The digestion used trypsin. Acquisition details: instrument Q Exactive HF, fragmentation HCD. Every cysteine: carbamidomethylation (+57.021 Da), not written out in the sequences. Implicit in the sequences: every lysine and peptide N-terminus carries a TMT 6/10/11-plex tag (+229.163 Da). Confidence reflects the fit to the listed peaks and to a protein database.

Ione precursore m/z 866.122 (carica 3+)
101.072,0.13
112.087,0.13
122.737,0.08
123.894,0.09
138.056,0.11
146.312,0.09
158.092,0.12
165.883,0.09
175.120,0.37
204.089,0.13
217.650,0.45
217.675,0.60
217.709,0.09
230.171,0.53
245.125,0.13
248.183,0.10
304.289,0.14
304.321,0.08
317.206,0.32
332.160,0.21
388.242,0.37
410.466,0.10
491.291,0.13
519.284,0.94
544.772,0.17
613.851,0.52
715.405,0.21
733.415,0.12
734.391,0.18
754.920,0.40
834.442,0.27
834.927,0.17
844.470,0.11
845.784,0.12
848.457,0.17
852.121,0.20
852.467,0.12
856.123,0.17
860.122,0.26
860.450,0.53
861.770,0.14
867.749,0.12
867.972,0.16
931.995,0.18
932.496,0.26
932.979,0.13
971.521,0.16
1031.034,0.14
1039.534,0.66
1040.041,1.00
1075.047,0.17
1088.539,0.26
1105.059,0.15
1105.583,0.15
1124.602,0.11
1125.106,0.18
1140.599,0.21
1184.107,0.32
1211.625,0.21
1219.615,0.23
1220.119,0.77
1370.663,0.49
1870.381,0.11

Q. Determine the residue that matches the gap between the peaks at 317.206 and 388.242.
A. The residue matching the gap of 71.036 is alanine (A), residue mass 71.037.

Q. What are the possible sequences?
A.
* SAMPVQQVRPGQPQEQSAVSSR 99%

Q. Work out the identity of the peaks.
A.
101.072: Q immonium
112.087: R-NH3 immonium
158.092: y1-NH3
175.120: y1
230.171: tag ion
245.125: y2-NH3
317.206: b1
332.160: y3-NH3
388.242: b2
491.291: a3
519.284: b3
544.772: y10 2+
613.851: b9 2+
715.405: b5
734.391: y7
754.920: b12 2+
860.122: parent-H2O 3+
860.450: parent-NH3 3+
931.995: b15 2+
932.496: b15 2+ isotope
932.979: y17-NH3 2+
971.521: b7
1031.034: b17-NH3 2+
1039.534: b17 2+
1040.041: b17 2+ isotope
1075.047: b18 2+
1088.539: y10
1105.059: y20 2+
1124.602: b19 2+
1125.106: b19 2+ isotope
1140.599: y21 2+
1211.625: b21 2+
1370.663: y13

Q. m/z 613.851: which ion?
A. You are looking at b9 2+ at m/z 613.851, which corresponds to the first 9 residues (SAMPVQQVR), charge 2+.

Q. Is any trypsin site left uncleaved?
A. None were missed.

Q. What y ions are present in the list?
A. y1, y7, y10, y13, y20 and y21.

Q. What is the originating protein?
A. Protein transport protein SEC23 (Sec23b, A0A8I5ZKS5), residues 209 to 230; it is shared, with other genes numbering 1.